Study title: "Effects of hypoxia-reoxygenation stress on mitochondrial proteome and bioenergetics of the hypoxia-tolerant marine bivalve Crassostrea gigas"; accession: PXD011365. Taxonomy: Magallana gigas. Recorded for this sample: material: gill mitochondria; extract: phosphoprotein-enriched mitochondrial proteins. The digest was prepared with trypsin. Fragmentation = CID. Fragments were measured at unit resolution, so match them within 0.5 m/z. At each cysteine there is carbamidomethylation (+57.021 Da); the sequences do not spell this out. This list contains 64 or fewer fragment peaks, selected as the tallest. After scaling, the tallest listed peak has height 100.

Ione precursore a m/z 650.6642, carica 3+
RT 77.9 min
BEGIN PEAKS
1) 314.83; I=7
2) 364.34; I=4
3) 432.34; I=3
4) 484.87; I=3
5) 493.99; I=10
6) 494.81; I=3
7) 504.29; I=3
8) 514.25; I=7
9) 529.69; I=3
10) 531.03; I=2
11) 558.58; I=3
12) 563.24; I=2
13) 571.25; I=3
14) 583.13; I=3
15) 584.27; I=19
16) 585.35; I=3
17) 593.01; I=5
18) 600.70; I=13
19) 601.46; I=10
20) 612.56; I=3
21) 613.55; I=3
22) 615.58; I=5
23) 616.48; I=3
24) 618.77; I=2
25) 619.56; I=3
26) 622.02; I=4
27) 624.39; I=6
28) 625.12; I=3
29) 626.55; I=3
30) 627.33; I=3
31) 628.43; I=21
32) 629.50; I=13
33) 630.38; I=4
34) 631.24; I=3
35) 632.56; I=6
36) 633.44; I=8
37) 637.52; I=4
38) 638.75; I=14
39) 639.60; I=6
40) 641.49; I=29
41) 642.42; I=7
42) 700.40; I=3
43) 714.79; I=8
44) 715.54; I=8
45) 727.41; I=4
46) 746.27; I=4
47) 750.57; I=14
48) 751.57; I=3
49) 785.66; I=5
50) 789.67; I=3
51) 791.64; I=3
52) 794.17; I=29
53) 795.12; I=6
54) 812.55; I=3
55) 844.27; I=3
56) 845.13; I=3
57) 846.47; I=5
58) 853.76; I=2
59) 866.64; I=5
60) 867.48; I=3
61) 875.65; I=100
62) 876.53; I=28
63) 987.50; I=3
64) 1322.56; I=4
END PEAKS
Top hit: AEYSADETDLKVPVASVR (99%)
Molecular formula: C84H136N22O31
Calculated monoisotopic mass: 1948.9742 Da
Precursor error: -1.7 ppm
Matched intensity: 37%
Bond coverage: 8 of 17
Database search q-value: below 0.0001
Residues whose order the peaks leave open: A1-E2, A5-E7, T8-D9, L10-K11, P13-V14, A15-R18
Fragment matches:
432.34	y_4
484.87	y_9(2+)
504.29	b_5-H2O
593.01	y_11(2+)
628.43	y_6
727.41	y_7
750.57	y_14(2+)
794.17	y_15(2+)
875.65	y_16(2+)
1322.56	b_12